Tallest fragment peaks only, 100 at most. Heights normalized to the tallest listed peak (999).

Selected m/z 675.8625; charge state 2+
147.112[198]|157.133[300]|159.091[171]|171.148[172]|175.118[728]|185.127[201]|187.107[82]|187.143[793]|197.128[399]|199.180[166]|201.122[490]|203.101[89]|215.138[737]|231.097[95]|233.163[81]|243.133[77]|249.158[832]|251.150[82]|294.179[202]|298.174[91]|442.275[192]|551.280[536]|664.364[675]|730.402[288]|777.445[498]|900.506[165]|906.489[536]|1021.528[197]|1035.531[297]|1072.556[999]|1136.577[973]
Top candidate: LTTEELIEQFK (prob. 99%)
Formula: C61H99N13O21
Calculated mass: 1349.7078 Da
Explained intensity: 55%
Peak assignments: [(1136.577, "y9"), (187.143, "a2"), (215.138, "b2"), (664.364, "y5"), (906.489, "y7"), (551.280, "y4"), (777.445, "y6"), (197.128, "b2-H2O"), (1035.531, "y8"), (294.179, "y2"), (147.112, "y1"), (231.097, "int TE"), (298.174, "b3-H2O"), (203.101, "int TT"), (243.133, "int EL")]

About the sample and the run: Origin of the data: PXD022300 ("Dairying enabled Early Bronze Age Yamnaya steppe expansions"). Conditions of this sample: organism: Homo sapiens; material: dental calculus (ancient). The digestion used trypsin. Run on Q Exactive HF.